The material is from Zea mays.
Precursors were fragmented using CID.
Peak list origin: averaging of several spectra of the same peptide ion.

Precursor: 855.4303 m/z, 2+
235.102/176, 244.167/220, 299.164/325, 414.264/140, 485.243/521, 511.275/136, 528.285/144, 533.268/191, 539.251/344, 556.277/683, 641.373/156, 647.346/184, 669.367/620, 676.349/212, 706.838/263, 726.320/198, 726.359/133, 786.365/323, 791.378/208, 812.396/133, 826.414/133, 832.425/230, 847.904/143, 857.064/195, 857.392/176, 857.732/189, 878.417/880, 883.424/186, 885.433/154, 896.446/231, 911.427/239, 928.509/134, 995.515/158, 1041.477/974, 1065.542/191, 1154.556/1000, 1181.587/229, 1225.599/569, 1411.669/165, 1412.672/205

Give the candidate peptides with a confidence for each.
{"GQIWALYSDFDGLPK": "99%"}

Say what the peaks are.
244.167 [y2], 299.164 [b3], 414.264 [y4], 485.243 [b4], 511.275 [y5-H2O], 528.285 [a5], 539.251 [b5-NH3], 556.277 [b5], 641.373 [a6], 669.367 [b6], 676.349 [y6], 791.378 [y7], 832.425 [b7], 878.417 [y8], 1041.477 [y9], 1154.556 [y10], 1225.599 [y11], 1411.669 [y12], 1412.672 [y12 isotope]

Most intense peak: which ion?
Ion y10 is the peak at m/z 1154.556: the last 10 residues (LYSDFDGLPK), charge 1+.

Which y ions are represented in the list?
y2, y4, y6, y7, y8, y9, y10, y11 and y12.

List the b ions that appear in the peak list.
b3, b4, b5, b6 and b7.

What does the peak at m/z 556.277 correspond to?
You are looking at b5 at m/z 556.277, which corresponds to the first 5 residues (GQIWA), charge 1+.